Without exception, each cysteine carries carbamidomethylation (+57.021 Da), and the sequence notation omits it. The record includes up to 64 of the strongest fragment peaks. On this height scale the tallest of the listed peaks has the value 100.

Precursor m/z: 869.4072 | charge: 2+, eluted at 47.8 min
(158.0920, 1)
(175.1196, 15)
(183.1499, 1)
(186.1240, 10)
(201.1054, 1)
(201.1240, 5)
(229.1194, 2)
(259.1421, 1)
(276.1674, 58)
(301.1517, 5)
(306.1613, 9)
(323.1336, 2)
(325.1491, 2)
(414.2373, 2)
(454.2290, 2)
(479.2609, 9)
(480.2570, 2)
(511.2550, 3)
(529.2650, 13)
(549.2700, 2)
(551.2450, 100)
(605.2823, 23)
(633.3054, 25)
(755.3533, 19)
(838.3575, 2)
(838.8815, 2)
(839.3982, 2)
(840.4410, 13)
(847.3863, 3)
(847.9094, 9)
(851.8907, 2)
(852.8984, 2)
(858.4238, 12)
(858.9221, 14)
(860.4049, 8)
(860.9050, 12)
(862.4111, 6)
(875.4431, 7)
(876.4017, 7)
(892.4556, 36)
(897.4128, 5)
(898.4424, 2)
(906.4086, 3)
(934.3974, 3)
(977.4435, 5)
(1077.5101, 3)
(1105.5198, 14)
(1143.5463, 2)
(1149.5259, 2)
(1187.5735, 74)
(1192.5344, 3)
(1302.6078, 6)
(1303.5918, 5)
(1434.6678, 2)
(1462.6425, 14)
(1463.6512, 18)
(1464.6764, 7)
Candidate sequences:
1. VEGKDPLTGGEPMETR and a sodium ion in place of a proton (+21.982 Da), position not fixed by the fragments - fairly confident
Source protein: Nitrite oxidoreductase beta subunit (nxrB, U6BKS5)
Residues: 240-255
Explained peaks:
158.09 → y1-NH3
175.12 → y1
186.12 → internal GK
201.12 → a2
229.12 → b2
259.14 → y2-NH3
276.17 → y2
323.13 → internal GKD[Cation:Na]
414.24 → b4
551.25 → b5
633.31 → y5
755.35 → y14++
860.40 → parent-H2O++
860.91 → parent-NH3++
876.40 → y8
977.44 → y9
1105.52 → b11
1187.57 → y11
1434.67 → y13-H2O
1462.64 → b14
1463.65 → b14 isotope

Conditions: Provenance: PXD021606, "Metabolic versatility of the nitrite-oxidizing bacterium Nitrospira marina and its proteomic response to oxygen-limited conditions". Sample: Nitrospira marina Nb-295. The sample: strain: Nb-295; material: cells. Peptides were produced with trypsin as the protease. These spectra were measured on Q Exactive.